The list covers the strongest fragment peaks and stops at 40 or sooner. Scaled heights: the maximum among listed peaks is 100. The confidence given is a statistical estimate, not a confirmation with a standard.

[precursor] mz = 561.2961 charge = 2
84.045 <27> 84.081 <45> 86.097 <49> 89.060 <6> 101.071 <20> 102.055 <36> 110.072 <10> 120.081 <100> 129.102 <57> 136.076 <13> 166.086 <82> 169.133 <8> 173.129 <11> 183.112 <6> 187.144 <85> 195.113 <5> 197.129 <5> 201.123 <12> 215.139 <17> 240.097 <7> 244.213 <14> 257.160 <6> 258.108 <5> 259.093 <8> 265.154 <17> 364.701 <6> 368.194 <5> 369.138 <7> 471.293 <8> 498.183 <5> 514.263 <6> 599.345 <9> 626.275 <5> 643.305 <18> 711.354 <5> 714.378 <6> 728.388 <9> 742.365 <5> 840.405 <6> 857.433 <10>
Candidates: {"TLKQQEEVF": "99%"}
Mods: none
Theoretical neutral mass: 1120.5764 Da
Precursor mass error: +1.1 ppm
Organism: Homo sapiens
Precursor neutral mass: 1120.578 Da
Fragment matches: y1 166.086, y2 265.154, b2 215.139, b4 471.293, b5 599.345, b6 728.388, b6^2 364.701, b7 857.433, b2-18 197.129, b7-17 840.405, a2 187.144, int QE-18 240.097, int KQ 257.160, int QE 258.108, int EE 259.093, int KQQE 514.263, Imm-E-18 84.045, Imm-K-17 84.081, Imm-L/I 86.097, Imm-Q 101.071, Imm-E 102.055, Imm-F 120.081

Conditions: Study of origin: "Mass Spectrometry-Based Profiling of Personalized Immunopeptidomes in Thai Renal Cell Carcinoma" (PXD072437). organism=Homo sapiens. Sample conditions: material: kidney tumour tissue; clinical group: renal cell carcinoma; extract: HLA class I immunopeptides (W6/32 immunoprecipitation); fraction: 2. Protease digestion: not performed. The data come from Q Exactive HF.